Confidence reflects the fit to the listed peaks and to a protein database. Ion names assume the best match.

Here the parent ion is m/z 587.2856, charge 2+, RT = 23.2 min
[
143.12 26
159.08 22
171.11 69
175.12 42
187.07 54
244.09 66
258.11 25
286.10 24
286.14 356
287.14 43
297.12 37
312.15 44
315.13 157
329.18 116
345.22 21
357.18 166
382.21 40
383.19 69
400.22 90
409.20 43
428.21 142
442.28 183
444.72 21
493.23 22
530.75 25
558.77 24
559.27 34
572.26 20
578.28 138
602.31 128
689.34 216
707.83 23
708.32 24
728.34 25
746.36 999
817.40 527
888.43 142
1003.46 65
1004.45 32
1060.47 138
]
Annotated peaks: y(1) +R (175.12), y(3) +GI (345.22), y(4) +P (442.28), y(5) +C(cam) (602.31), y(6) +S (689.34), y(7) +G (746.36), y(8) +A (817.40), y(8)++ (409.20), y(9) +A (888.43), y(9)++ (444.72), y(10) +D (1003.46), y(11) +G (1060.47), y(11)++ (530.75), b(2) +LG (171.11), b(3) +D (286.14), b(4) +A (357.18), b(5) +A (428.21), b(7) +GS (572.26), y(7)-H2O (728.34), y(10)-H2O++ (493.23), a(2) (143.12), a(4) (329.18), a(5) (400.22), parent-H2O++ (578.28), internal-DA-CO (159.08), internal-DA (187.07), internal-GDA (244.09), internal-DAA (258.11), internal-GDAA (315.13)
Putative peptide: LGDAAGSC(cam)PGIR
Reliability: 99%
Chemical formula: C47H80N16O17S
Calculated mass: 1172.5608 Da
Error: -3.5 ppm
Observed mass: 1172.557 Da
Residues the ladder does not order: G10-I11

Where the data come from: The sample: run type: standard. The technique used to fragment the peptides was HCD. Source: synthetic peptides.